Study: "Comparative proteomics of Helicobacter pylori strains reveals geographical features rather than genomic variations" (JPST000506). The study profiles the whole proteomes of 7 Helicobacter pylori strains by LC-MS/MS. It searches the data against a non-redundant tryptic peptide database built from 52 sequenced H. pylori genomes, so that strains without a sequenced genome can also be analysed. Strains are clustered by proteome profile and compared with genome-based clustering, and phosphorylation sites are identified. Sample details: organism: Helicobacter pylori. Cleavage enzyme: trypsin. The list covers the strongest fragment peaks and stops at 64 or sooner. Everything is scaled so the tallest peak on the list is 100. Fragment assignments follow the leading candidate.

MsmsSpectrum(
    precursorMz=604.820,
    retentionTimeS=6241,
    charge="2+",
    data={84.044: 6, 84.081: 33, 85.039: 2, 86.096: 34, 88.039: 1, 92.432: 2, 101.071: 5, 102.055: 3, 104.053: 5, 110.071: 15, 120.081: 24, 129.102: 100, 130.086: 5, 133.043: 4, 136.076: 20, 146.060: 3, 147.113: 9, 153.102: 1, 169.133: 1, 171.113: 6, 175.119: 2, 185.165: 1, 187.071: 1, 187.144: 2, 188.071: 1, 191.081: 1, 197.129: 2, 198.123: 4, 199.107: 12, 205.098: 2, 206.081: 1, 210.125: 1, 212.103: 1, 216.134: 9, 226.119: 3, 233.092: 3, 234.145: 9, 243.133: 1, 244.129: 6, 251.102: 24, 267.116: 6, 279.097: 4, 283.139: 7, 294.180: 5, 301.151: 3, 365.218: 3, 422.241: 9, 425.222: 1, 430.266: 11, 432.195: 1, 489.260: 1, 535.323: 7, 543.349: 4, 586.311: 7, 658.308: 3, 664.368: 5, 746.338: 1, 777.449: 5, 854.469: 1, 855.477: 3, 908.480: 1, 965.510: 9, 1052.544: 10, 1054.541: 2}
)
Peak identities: 147.113 [y1 +K]; 294.180 [y2 +F]; 365.218 [y3 +A]; 422.241 [y4 +G]; 535.323 [y5 +I]; 664.368 [y6 +E]; 777.449 [y7 +L]; 965.510 [y9 +GM]; 1052.544 [y10 +S]; 244.129 [b2 +(+57.02)-VS]; 301.151 [b3 +G]; 432.195 [b4 +M]; 130.086 [y1-NH3]; 226.119 [b2-H2O]; 283.139 [b3-H2O]; 129.102 [a1]; 216.134 [a2]; 171.113 [internal-IG]; 243.133 [internal-LE]; 84.044 [imm(E-H2O)]; 84.081 [imm(K-NH3)]; 86.096 [imm(L/I)]; 102.055 [imm(E)]; 104.053 [imm(M)]; 120.081 [imm(F)]
Peptide: (+57.02)-VSGMLEIGAFK (85%); none of these (15%)
Formula: C54H89N13O16S; Share of listed intensity explained: 65%; Cleavages seen: 10 of 10; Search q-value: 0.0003; Order not fixed by the main ion series: none